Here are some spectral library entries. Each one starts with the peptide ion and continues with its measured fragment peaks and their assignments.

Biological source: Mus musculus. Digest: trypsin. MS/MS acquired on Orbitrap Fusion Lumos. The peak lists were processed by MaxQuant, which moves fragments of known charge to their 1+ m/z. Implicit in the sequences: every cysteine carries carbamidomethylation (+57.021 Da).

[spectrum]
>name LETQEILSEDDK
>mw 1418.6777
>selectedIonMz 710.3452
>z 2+
#ProductMz|Abund|label
129.102|14|y1-H2O
147.112|21|y1
178.053|52|
178.264|13|
186.087|14|
187.144|24|
195.077|10|
197.129|12|
210.025|15|
213.087|11|
215.139|90|a2
230.113|35|internal TQ
243.134|65|b2
257.124|29|
262.140|35|y2
276.156|16|
326.171|23|b3-H2O
341.145|13|
344.182|14|b3
359.157|22|y3-H2O
377.167|26|y3
436.260|12|
472.276|84|
506.213|14|y4
543.313|23|
565.296|20|
593.242|87|y5
641.399|11|
693.400|14|
706.325|100|y6
819.410|69|y7
930.439|16|y8-H2O
948.452|87|y8
994.534|13|
1049.571|29|
1059.480|17|y9-NH3
1076.518|10|y9
1107.612|18|
1177.559|74|y10
1307.599|13|
Probability correct: 0.99

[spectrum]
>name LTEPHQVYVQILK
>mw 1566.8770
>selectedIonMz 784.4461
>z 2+
#ProductMz|Abund|label
136.076|10|imm(Y)
147.113|24|y1
178.053|35|
178.288|14|
197.128|20|b2-H2O
210.026|14|
228.133|9|internal QV
235.119|35|internal PH
260.197|26|y2
287.099|36|
326.172|10|b3-H2O
373.280|8|y3
456.296|19|
462.247|14|internal PHQV
569.325|12|
598.309|11|b10^2+
600.414|8|y5
668.373|11|y11-H2O^2+
706.350|10|b6
724.378|11|internal PHQVYV
727.904|10|y12^2+
763.473|19|y6
775.931|8|precursor-NH3^2+
805.422|15|b7
852.438|14|
862.540|26|y7
868.477|27|
965.518|9|
968.484|16|b8
990.598|35|y8
991.580|9|
1038.585|13|
1039.577|35|
1067.554|27|b9
1127.647|10|
1127.663|40|y9
1167.634|46|
1195.609|39|b10
1224.712|100|y10
1308.670|10|
Probability correct: 0.99

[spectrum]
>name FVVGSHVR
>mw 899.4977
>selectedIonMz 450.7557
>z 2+
#ProductMz|Abund|label
110.071|7|imm(H)
120.081|42|imm(F)
129.102|28|
136.076|7|
141.102|11|
158.093|7|y1-NH3
169.097|7|
171.149|6|
175.119|34|y1
183.150|5|
195.113|8|
219.149|52|a2
226.119|11|
247.144|15|b2
278.154|8|y5^2+
292.130|23|
327.688|6|y6^2+
337.152|9|
381.188|7|internal VGSH
389.215|12|
400.201|7|
480.258|6|
498.280|8|y4
502.279|23|
504.242|18|
538.272|6|y5-NH3
555.300|50|y5
603.311|25|
631.308|8|
637.345|7|y6-NH3
654.369|100|y6
672.385|27|
702.343|19|
713.356|7|
714.345|12|
731.368|22|
753.435|8|y7
802.388|10|
811.399|7|
828.424|13|
Probability correct: 0.99

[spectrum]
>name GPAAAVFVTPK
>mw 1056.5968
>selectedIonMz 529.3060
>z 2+
#ProductMz|Abund|label
120.081|48|imm(F)
127.087|77|a2
129.102|39|y1-H2O
136.076|33|
147.113|35|y1
155.081|100|b2
173.128|88|
175.119|34|
183.076|34|
198.087|84|
200.103|28|
201.087|31|
201.123|100|
216.098|46|
226.119|82|b3
240.134|60|internal PAA
243.134|62|
244.166|65|y2
251.150|34|
257.161|38|
268.128|89|
272.172|44|
294.146|34|
311.135|32|
311.173|80|internal PAAA
312.157|48|
314.171|47|
330.167|42|
345.214|45|y3
380.157|43|
401.205|34|
440.216|43|
458.225|28|
511.250|92|
591.352|49|y5
690.418|35|y6
761.458|68|y7
804.456|28|
832.493|60|y8
903.530|83|y9
Probability correct: 0.99

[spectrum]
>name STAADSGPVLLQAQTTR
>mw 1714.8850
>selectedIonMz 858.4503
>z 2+
#ProductMz|Abund|label
171.076|13|b2-H2O
178.264|11|
179.048|12|
242.113|27|b3-H2O
242.150|18|internal LQ
260.124|10|b3
280.165|11|
289.096|38|
290.081|45|
298.176|13|
307.107|26|
420.191|13|
429.245|13|
539.320|11|
576.311|17|y5
704.367|41|y6
717.362|31|
747.364|13|
816.383|12|
817.449|61|y7
834.395|32|
930.535|50|y8
969.459|15|
970.465|23|
979.448|15|
980.450|34|
997.459|43|
998.462|70|
1066.525|9|
1126.657|100|y10
1163.529|22|
1181.543|27|
1183.675|74|y11
1267.631|29|
1270.709|63|y12
1277.617|13|
1295.627|45|
1385.734|50|y13
1408.710|43|
1456.768|11|y14
Probability correct: 0.99